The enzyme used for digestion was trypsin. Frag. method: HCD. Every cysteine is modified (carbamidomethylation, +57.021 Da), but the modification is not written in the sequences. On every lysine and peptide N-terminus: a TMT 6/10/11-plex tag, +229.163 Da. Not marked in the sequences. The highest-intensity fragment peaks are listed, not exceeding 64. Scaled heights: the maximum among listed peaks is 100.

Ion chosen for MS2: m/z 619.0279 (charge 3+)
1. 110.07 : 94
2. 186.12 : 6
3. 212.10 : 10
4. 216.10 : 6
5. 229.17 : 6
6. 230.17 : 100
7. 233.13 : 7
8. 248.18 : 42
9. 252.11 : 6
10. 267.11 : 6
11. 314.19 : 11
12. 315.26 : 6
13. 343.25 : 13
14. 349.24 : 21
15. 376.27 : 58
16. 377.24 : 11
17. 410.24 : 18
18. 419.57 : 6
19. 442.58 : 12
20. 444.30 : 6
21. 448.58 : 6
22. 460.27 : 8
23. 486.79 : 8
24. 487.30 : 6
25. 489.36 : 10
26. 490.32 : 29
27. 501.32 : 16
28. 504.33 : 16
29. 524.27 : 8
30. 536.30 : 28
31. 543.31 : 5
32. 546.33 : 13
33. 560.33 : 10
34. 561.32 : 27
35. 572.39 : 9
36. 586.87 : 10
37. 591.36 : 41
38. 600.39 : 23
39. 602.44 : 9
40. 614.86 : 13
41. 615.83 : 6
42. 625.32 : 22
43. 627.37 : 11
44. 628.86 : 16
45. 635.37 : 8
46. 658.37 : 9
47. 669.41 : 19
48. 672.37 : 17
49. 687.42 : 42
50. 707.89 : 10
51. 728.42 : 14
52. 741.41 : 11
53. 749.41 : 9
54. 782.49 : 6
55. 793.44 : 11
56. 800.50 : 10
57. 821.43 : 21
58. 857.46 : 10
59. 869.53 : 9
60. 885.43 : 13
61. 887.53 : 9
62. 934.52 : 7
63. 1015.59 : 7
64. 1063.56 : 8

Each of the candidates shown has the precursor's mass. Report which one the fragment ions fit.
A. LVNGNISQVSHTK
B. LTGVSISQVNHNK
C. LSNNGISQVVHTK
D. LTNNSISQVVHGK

Answer: B
Count of matched b and y ions: 2 for A, 13 for B, 3 for C and 3 for D.

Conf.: almost certain, 99%
Marked peaks:
| m/z | ion |
|---|---|
| 110.07 | Imm-H |
| 230.17 | whole tag |
| 314.19 | y3++ |
| 315.26 | a1 |
| 343.25 | b1 |
| 376.27 | y1 |
| 444.30 | b2 |
| 490.32 | y2 |
| 501.32 | b3 |
| 572.39 | a4 |
| 600.39 | b4 |
| 627.37 | y3 |
| 669.41 | b5-H2O |
| 687.42 | b5 |
| 741.41 | y4 |
| 782.49 | b6-H2O |
| 800.50 | b6 |
| 869.53 | b7-H2O |
| 887.53 | b7 |
| 1015.59 | b8 |